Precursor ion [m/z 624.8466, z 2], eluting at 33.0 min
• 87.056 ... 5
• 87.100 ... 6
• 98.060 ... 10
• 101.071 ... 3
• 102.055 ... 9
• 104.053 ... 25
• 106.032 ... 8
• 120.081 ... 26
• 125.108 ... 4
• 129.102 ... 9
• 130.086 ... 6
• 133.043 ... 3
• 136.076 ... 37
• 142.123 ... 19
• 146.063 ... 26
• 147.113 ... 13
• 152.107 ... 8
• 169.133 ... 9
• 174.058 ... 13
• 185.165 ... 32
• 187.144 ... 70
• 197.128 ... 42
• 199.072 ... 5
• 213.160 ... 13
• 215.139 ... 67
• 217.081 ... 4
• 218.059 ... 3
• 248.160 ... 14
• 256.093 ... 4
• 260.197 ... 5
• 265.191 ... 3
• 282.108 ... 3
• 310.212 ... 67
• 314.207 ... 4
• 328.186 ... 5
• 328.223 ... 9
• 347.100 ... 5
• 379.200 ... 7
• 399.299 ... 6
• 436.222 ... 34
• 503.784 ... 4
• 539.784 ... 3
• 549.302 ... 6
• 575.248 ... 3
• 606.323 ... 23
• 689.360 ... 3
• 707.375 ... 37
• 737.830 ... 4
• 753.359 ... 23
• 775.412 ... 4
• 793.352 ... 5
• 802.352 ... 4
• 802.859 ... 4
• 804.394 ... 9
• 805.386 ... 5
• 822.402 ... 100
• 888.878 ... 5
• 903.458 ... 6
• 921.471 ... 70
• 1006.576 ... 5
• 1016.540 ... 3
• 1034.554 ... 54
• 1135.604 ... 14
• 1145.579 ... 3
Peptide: LTLVDTGIGMTK
How sure: low
Runners-up: LTIVDTGIGMTK (low)
Neutral mass: 1247.679 Da
Assigned peaks, taking the likeliest candidate: imm(M) = 104.053, y(1)-H2O = 129.102, y(1)-NH3 = 130.086, y(1) = 147.113, internal LV-CO = 185.165, a(2) = 187.144, b(2)-H2O = 197.128, internal DT-H2O = 199.072, internal LV = 213.160, b(2) = 215.139, internal DT = 217.081, y(2) = 248.160, b(3)-H2O = 310.212, internal TLV = 314.207, internal LVD = 328.186, b(3) = 328.223, y(3) = 379.200, y(4) = 436.222, y(5) = 549.302, y(6) = 606.323, y(7)-H2O = 689.360, y(7) = 707.375, y(8)-H2O = 804.394, y(8) = 822.402, y(9)-H2O = 903.458, y(9) = 921.471, y(10)-H2O = 1016.540, y(10) = 1034.554, y(11) = 1135.604

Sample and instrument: The sample comes from Homo sapiens. Experimental condition: run type: fraction series; strain: Hep3B; material: cells; health: hepatocellular carcinoma; method: Q Exactive, data-dependent LC-MS/MS; fraction: fraction 10. The data were collected using HCD fragmentation.